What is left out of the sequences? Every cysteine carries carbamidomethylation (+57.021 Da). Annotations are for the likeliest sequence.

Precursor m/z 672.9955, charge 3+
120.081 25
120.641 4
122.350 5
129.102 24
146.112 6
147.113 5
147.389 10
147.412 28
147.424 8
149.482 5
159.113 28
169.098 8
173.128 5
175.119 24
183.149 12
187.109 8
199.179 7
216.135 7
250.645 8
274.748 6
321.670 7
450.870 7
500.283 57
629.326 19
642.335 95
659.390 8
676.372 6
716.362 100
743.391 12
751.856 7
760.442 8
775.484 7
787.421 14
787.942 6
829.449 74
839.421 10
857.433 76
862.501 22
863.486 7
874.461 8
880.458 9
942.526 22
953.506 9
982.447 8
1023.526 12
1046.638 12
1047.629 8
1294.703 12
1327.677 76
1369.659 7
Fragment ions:
mz,ion
175.119,y1 +R
500.283,y4 +PLD
250.645,y4²⁺
629.326,y5 +E
716.362,y6 +S
829.449,y7 +L
942.526,y8 +I
187.109,b2 +SV
169.098,b2-H2O
159.113,a2
Candidates, best first:
  SVATEEDGGSAAILSEPLDR, probability 90%
Mods: none
Theoretical neutral mass: 2015.9647 Da
Mass error: -0.0 ppm
Intensity explained: 36%
Order taken from the database: S1-V2, A3-A12, P17-D19

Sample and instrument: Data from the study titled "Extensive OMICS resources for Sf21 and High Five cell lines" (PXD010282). The study covers Spodoptera frugiperda and Trichoplusia ni. Conditions of this sample: strain: High Five; material: cells; extract: tryptic peptides, high pH reversed-phase prefractionated; method: MaxQuant Andromeda peak list, HCD FTMS. Digestion enzyme: trypsin. Peaks come from MaxQuant's processed lists, in which most multiply charged fragments are given as 1+.